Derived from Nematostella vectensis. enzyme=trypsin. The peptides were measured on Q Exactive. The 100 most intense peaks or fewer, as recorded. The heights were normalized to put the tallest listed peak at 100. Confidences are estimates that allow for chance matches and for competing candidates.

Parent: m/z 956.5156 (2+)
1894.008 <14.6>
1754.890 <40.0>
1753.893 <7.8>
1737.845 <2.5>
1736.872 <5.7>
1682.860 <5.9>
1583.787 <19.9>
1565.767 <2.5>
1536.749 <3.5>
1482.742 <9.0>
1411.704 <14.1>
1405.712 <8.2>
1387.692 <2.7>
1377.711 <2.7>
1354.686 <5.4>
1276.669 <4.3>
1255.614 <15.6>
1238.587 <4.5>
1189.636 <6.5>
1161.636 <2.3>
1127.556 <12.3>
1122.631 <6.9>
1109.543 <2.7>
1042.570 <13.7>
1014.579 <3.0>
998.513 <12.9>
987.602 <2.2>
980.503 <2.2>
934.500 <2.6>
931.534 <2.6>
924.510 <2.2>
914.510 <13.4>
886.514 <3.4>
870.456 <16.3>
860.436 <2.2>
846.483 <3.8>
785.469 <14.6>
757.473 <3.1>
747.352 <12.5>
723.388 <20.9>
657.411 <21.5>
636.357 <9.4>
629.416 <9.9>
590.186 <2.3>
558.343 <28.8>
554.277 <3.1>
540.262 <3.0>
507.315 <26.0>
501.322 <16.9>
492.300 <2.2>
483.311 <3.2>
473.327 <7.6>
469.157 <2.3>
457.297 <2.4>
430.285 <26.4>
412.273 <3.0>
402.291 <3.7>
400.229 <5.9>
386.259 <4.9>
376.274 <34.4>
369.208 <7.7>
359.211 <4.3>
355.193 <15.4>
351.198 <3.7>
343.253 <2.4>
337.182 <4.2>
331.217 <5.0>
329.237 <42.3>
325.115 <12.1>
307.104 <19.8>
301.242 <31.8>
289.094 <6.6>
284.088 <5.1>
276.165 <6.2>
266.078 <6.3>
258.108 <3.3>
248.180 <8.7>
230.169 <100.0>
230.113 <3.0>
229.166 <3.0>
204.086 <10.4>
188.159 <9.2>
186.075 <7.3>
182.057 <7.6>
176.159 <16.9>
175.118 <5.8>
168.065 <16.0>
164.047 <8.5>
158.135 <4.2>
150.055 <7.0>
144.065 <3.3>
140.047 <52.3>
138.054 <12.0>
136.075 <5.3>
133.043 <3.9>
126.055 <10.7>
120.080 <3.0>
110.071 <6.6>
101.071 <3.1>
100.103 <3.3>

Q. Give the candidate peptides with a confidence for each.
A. (tmt)-VTAGVQEQFSEMK(tmt) (confidence 99%)

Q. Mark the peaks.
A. 101.071 = immonium Q; 120.080 = immonium F; 230.113 = internal-TAG; 230.169 = intact tag; 258.108 = internal-QE; 301.242 = a1; 329.237 = b1; 376.274 = y1; 402.291 = a2; 412.273 = b2-H2O; 430.285 = b2; 473.327 = a3; 483.311 = b3-H2O; 501.322 = b3; 507.315 = y2; 558.343 = b4; 629.416 = a5; 636.357 = y3; 657.411 = b5; 723.388 = y4; 757.473 = a6; 785.469 = b6; 870.456 = y5; 886.514 = a7; 914.510 = b7; 980.503 = y6-H2O; 998.513 = y6; 1014.579 = a8; 1042.570 = b8; 1109.543 = y7-H2O; 1127.556 = y7; 1161.636 = a9; 1189.636 = b9; 1238.587 = y8-NH3; 1255.614 = y8; 1276.669 = b10; 1354.686 = y9; 1377.711 = a11; 1387.692 = b11-H2O; 1405.712 = b11; 1411.704 = y10; 1482.742 = y11; 1536.749 = b12; 1565.767 = y12-H2O; 1583.787 = y12

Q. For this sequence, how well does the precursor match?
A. -0.6 ppm, based on a calculated m/z of 956.5161.